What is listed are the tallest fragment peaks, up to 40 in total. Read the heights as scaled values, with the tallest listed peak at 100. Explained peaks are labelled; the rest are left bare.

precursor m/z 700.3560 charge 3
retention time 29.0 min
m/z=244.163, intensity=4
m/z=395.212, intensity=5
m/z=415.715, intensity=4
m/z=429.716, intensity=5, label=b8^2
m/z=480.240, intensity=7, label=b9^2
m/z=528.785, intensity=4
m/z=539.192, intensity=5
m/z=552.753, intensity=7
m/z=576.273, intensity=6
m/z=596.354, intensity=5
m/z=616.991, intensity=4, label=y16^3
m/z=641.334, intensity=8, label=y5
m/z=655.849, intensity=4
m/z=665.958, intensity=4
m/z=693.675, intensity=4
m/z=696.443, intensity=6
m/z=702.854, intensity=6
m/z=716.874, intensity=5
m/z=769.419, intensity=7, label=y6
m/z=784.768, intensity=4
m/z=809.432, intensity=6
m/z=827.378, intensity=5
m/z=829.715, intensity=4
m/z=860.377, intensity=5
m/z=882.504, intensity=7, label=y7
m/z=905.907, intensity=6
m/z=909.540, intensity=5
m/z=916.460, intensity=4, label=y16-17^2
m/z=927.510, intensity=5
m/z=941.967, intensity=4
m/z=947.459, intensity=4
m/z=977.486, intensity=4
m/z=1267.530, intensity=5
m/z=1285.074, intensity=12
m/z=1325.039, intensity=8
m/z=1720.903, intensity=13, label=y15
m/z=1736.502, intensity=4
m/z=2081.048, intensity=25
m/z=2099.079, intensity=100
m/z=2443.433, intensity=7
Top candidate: [Acetyl]-AHQTGIHATEELKEFFAK (confidence 0.90)
Formula: C95H143N25O29; Calculated mass: 2098.0484 Da; Explained intensity: 16%; Bonds covered: 7 of 17; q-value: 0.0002; Protein match: Twinfilin-2 (TWF2, Q6IBS0); Protein positions: 2-19; Species: Homo sapiens; Order not shown by the fragments: A1-H2, T4-A8, E14-K18

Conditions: Material from Homo sapiens was analysed. Digestion: trypsin. The instrument in this experiment was maXis.